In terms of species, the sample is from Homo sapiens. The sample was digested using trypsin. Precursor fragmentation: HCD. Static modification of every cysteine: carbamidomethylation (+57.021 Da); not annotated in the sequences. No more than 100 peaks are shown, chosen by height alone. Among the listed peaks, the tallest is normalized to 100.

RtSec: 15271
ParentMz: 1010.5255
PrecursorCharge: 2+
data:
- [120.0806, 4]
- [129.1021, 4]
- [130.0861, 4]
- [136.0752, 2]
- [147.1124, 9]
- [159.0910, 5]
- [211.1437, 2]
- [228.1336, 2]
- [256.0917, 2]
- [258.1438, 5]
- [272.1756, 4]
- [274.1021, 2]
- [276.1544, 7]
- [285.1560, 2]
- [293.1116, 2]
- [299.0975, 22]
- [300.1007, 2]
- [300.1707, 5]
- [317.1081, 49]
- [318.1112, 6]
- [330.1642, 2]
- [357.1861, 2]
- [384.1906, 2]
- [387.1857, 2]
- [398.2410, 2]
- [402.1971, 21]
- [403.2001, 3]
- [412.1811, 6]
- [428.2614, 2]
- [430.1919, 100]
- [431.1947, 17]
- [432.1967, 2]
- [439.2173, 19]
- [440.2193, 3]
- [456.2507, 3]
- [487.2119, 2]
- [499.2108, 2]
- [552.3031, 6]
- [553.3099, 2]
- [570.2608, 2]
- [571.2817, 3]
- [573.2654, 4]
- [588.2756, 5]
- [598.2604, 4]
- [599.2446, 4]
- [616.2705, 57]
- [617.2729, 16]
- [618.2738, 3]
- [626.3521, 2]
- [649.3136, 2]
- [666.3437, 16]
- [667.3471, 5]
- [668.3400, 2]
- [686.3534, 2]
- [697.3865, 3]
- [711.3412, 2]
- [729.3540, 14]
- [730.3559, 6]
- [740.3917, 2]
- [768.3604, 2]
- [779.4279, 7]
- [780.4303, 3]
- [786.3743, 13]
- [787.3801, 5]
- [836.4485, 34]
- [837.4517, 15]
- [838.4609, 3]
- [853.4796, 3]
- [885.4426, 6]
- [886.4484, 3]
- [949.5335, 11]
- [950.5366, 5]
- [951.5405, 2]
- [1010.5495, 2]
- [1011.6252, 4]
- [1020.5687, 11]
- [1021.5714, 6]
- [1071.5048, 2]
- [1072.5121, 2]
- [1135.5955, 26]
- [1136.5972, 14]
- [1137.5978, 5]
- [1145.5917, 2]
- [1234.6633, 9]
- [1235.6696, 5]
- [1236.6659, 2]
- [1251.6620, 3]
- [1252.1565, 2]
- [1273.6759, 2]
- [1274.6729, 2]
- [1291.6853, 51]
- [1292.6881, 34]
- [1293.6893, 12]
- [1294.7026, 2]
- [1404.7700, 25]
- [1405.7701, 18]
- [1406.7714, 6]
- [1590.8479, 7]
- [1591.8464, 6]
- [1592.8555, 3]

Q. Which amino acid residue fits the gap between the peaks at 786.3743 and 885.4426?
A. A gap of 99.0683 fits valine (V), residue mass 99.0684.

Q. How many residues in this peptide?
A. Length: 18 residues.

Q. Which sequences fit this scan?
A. (carb)-GTDLWLGVDALGLNIYEK, 99%

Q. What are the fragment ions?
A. 129.1021 y1-H2O+, 130.0861 y1-NH3+, 136.0752 imm. Y, 147.1124 y1+, 159.0910 imm. W, 228.1336 internal LN, 258.1438 y2-H2O+, 272.1756 internal LW-CO, 276.1544 y2+, 285.1560 internal GLN, 293.1116 internal YE, 299.0975 b3-H2O+, 300.1007 b3-H2O+ isotope, 300.1707 internal LW, 317.1081 b3+, 318.1112 b3+ isotope, 330.1642 internal TDL, 398.2410 internal LGLN, 402.1971 a4+, 403.2001 a4+ isotope, 412.1811 b4-H2O+, 430.1919 b4+, 431.1947 b4+ isotope, 432.1967 b4+ 2nd isotope, 439.2173 y3+, 440.2193 y3+ isotope, 552.3031 y4+, 553.3099 y4+ isotope, 588.2756 a5+, 598.2604 b5-H2O+, 616.2705 b5+, 617.2729 b5+ isotope, 618.2738 b5+ 2nd isotope, 649.3136 y5-NH3+, 666.3437 y5+, 667.3471 y5+ isotope, 711.3412 b6-H2O+, 729.3540 b6+, 730.3559 b6+ isotope, 768.3604 b7-H2O+, 779.4279 y6+, 780.4303 y6+ isotope, 786.3743 b7+, 787.3801 b7+ isotope, 836.4485 y7+, 837.4517 y7+ isotope, 838.4609 y7+ 2nd isotope, 885.4426 b8+, 886.4484 b8+ isotope, 949.5335 y8+, 950.5366 y8+ isotope, 951.5405 y8+ 2nd isotope, 1020.5687 y9+, 1021.5714 y9+ isotope, 1071.5048 b10+, 1072.5121 b10+ isotope, 1135.5955 y10+, 1136.5972 y10+ isotope, 1137.5978 y10+ 2nd isotope, 1234.6633 y11+, 1235.6696 y11+ isotope, 1236.6659 y11+ 2nd isotope, 1273.6759 y12-H2O+, 1274.6729 y12-H2O+ isotope, 1291.6853 y12+, 1292.6881 y12+ isotope, 1293.6893 y12+ 2nd isotope, 1294.7026 y12+ 3rd isotope, 1404.7700 y13+, 1405.7701 y13+ isotope, 1406.7714 y13+ 2nd isotope, 1590.8479 y14+, 1591.8464 y14+ isotope, 1592.8555 y14+ 2nd isotope